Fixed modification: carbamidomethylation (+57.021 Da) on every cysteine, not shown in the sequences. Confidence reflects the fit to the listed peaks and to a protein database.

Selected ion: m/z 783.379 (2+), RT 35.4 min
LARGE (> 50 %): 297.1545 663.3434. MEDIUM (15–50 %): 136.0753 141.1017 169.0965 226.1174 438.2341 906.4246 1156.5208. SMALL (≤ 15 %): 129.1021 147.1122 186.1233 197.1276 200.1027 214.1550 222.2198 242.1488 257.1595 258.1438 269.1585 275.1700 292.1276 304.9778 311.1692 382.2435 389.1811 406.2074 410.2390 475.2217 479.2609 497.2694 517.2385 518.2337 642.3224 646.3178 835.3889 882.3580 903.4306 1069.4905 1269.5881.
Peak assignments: 147.1122 (y1); 275.1700 (y2); 438.2341 (y3); 663.3434 (y5); 835.3889 (y7); 906.4246 (y8); 1069.4905 (y9); 1156.5208 (y10); 169.0965 (b2); 297.1545 (b3); 410.2390 (b4); 497.2694 (b5); 129.1021 (y1-H2O); 257.1595 (y2-H2O); 258.1438 (y2-NH3); 646.3178 (y5-NH3); 479.2609 (b5-H2O); 642.3224 (b6-H2O); 141.1017 (a2); 269.1585 (a3); 382.2435 (a4); 200.1027 (AQ internal); 214.1550 (QL-CO internal); 226.1174 (PQ internal); 242.1488 (QL internal); 292.1276 (QY internal); 389.1811 (PQY internal); 517.2385 (PQYQ internal); 136.0753 (imm. Y)
Rank 1: PAQLSYAGDPQYQK (high)
Calculated mass: 1564.7522 Da
Intensity explained: 90%
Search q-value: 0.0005
Neutral mass: 1564.743 Da
Residues whose order the peaks leave open: P1-A2, G8-D9, P10-Q11

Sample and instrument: Sampled organism(s): Mus musculus. Conditions of this sample: material: male germ cells; fraction: fraction 2. The digest was prepared with trypsin. Instrument: Q Exactive HF (fragmentation by HCD).